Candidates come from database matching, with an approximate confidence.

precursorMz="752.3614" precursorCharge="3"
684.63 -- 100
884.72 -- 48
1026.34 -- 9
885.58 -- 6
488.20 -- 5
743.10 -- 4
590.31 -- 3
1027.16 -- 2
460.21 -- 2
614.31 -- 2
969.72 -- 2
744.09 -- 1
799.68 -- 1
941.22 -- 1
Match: unknown

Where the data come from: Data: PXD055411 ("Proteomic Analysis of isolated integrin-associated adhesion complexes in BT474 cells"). Source organism: Homo sapiens. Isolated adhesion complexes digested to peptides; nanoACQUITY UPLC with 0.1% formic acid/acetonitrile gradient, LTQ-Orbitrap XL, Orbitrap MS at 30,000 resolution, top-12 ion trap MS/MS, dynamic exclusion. Fragment masses are of low resolution, good to about 0.5 m/z.